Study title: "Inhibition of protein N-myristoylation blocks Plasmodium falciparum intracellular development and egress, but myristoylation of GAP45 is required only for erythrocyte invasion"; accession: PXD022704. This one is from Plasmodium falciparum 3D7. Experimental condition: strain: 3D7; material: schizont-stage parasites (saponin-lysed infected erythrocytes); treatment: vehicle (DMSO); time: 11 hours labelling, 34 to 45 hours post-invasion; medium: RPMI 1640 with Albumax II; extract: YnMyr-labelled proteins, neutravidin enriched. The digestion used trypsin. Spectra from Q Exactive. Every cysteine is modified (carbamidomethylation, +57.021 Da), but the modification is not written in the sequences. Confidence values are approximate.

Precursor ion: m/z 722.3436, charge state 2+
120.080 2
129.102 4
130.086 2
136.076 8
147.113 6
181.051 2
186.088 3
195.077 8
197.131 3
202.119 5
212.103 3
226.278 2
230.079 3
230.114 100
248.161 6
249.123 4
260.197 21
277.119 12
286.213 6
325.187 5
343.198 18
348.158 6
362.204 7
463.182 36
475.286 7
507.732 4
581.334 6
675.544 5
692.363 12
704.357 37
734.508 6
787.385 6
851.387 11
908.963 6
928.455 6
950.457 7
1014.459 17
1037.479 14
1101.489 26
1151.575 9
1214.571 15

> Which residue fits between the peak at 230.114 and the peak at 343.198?
Observed 113.084, residue mass 113.084, matched to leucine or isoleucine (L/I).

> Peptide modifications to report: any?
Yes, it has oxidation on M6.

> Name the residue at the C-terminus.
Lysine, written K.

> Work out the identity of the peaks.
y1 = 147.113 | y2 = 248.161 | y3 = 362.204 | y4 = 475.286 | y7 = 704.357 | y8 = 851.387 | y9 = 1014.459 | y9++ = 507.732 | y10 = 1101.489 | y11 = 1214.571 | b2 = 230.114 | b3 = 343.198 | y1-H2O = 129.102 | y1-NH3 = 130.086 | y9-CH4SO = 950.457 | b2-H2O = 212.103 | b3-H2O = 325.187 | a2 = 202.119 | int(GGD) = 230.079 | Y immonium = 136.076

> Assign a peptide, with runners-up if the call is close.
TQLSYM[+15.9949]GGDINTK
Match confidence: almost certain, 99%

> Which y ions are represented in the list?
y1, y2, y3, y4, y7, y8, y9, y10 and y11.

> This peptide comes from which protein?
Phosphatidylserine decarboxylase proenzyme (Q9GPP8), residues 283 to 295.